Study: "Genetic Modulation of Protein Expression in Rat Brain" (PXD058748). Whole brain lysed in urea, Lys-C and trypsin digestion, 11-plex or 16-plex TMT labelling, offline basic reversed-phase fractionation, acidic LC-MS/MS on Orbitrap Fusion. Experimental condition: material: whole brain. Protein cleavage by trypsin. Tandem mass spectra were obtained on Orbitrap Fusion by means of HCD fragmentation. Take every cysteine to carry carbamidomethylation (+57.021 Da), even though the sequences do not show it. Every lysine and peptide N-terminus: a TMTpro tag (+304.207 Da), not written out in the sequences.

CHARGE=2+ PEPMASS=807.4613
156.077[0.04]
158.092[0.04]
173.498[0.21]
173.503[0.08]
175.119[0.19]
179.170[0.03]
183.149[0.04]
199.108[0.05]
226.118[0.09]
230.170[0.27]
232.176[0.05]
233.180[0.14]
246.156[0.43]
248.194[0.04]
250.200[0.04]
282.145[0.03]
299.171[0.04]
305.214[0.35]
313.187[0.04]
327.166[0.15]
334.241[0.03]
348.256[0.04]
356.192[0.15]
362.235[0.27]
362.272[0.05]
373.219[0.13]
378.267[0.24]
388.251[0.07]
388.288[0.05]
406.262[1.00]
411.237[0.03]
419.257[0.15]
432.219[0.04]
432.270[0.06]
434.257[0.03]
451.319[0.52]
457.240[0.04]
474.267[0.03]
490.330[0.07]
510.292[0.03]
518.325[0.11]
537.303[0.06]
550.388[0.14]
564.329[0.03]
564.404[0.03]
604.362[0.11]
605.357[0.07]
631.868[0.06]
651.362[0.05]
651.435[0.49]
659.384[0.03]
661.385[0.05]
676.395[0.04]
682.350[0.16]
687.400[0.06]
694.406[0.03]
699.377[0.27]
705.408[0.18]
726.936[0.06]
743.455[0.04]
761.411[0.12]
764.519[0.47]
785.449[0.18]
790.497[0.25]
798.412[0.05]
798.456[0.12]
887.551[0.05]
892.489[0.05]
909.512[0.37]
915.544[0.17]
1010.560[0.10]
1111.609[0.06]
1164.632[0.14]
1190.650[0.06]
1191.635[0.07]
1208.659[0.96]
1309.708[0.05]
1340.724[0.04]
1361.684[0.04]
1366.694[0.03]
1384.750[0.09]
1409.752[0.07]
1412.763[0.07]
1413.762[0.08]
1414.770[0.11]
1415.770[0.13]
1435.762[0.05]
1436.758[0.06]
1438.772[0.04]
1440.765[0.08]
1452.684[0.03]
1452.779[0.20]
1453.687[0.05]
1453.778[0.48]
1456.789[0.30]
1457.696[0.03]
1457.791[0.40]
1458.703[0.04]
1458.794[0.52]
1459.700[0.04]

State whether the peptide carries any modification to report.
No, nothing to report.

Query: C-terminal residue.
R, arginine.

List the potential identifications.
{"TPTTPLPQTPTR": "99%"}

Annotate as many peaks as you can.
mz,ion
158.092,y1-17
175.119,y1
305.214,intact tag
327.166,PQT internal
356.192,y3-17
373.219,y3
378.267,a1
406.262,b1
457.240,y4-17
474.267,y4
510.292,PTTPL internal
537.303,PLPQT internal
604.362,b3
682.350,y6-17
687.400,b4-18
699.377,y6
705.408,b4
798.456,p-18^2+
887.551,a6
892.489,y8-17
909.512,y8
915.544,b6
1010.560,y9
1111.609,y10
1190.650,y11-18
1191.635,y11-17
1208.659,y11

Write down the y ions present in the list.
y1, y3, y4, y6, y8, y9, y10 and y11.

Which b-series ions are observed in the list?
b1, b3, b4 and b6.

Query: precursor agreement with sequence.
The error is -1.8 ppm, given a calculated m/z of 807.4627.

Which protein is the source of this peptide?
Fibroblast growth factor receptor substrate 2 (Frs2, A0A8I6A9E6), residues 464 to 475.